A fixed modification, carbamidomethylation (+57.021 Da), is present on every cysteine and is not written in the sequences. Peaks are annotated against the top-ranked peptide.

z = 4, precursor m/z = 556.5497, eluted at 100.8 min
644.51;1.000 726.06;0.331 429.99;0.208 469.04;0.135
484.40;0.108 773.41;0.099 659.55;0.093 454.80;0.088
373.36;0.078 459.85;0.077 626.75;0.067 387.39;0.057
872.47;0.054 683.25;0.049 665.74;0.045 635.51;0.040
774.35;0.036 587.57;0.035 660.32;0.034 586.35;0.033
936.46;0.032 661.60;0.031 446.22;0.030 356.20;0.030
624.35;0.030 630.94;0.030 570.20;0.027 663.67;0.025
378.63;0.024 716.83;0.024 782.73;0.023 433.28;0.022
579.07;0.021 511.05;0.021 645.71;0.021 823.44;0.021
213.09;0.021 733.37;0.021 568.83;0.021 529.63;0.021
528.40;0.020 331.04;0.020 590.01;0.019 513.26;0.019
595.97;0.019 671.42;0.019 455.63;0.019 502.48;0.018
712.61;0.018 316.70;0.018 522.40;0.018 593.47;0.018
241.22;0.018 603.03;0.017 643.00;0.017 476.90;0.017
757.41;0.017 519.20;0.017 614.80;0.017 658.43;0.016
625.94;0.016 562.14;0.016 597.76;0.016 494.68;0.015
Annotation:
644.51 y10^2
429.99 y10^3
726.06 y11^2 +Y
773.41 b6
936.46 b7 +Y
469.04 b7^2
484.40 y4-18 or y11^3
774.35 b6 M+1
Best match: DLRQFLYPSWTWQNKKI
Certainty: 0.90
Alternatives: none
PTMs: none
Calculated monoisotopic mass: 2222.1637 Da
Error: +2.7 ppm
Explained intensity: 54%
Bonds covered: 2 of 16
From protein: Putative glutamine-dependent NAD(+) synthetase (SPCC553.02, O74940)
Position in protein: 671-687

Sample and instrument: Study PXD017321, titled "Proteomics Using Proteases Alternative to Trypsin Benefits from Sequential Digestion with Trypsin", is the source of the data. Organism: Schizosaccharomyces pombe OY26. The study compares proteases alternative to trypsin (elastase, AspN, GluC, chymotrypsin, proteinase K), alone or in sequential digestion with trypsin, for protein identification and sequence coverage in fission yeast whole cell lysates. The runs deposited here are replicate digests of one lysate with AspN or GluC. Recorded for this sample: strain: oy26; material: whole cell lysate; extract: in-gel digest with AspN. The digest was prepared with Asp-N. Fragmentation was carried out by CID, with LTQ Orbitrap Elite as the instrument. Low-resolution MS/MS; allow 0.5 m/z on fragment masses.